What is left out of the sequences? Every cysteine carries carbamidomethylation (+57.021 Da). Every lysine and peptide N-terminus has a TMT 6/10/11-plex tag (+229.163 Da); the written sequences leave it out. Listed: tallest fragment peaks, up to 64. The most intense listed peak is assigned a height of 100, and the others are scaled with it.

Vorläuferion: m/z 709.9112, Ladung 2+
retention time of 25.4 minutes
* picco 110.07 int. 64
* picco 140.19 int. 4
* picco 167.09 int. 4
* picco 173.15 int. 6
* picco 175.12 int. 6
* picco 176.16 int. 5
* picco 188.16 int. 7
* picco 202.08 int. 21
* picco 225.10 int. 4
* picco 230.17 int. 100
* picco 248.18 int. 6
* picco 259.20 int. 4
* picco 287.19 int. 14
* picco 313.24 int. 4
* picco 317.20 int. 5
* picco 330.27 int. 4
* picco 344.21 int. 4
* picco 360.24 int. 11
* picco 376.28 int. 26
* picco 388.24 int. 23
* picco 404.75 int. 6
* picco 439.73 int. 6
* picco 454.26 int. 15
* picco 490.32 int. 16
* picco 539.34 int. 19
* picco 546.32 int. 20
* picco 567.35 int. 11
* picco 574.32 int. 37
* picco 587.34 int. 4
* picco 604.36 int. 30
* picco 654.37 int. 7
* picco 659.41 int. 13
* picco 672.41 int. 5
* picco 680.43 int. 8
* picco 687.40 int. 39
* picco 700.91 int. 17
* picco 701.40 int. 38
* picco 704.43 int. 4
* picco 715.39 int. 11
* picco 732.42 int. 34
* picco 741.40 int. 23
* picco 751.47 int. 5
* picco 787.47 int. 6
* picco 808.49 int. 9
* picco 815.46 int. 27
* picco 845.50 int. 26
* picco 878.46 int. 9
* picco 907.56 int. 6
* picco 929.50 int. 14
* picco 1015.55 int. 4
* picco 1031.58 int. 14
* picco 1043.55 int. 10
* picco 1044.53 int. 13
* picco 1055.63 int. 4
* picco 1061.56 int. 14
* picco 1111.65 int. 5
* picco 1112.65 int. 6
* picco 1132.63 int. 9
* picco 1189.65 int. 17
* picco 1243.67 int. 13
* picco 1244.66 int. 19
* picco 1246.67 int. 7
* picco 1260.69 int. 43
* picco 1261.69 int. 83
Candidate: GTWLQNNK (99%)
Mods: only the fixed ones
Intensity explained: 52%
Bond coverage: 7 of 7
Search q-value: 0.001
Peptide ends: one end was not made by the enzyme
Residues whose order the peaks leave open: none
Peaks accounted for:
- 230.17: cleaved tag
- 259.20: a1
- 287.19: b1
- 360.24: a2
- 376.28: y1
- 388.24: b2
- 490.32: y2
- 546.32: a3
- 574.32: b3
- 587.34: y3-NH3
- 604.36: y3
- 659.41: a4
- 687.40: b4
- 700.91: p-H2O^2
- 701.40: p-NH3^2
- 715.39: y4-NH3
- 732.42: y4
- 787.47: a5
- 815.46: b5
- 845.50: y5
- 929.50: b6
- 1015.55: a7
- 1031.58: y6
- 1043.55: b7
- 1132.63: y7

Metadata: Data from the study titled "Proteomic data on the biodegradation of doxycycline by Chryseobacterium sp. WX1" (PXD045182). Source organism: Chryseobacterium sp. P567. Sample conditions: strain: WX1; material: cells; time: 24 h; medium: doxycycline degradation medium. Protease used: trypsin. Setup: Orbitrap Exploris 480, HCD.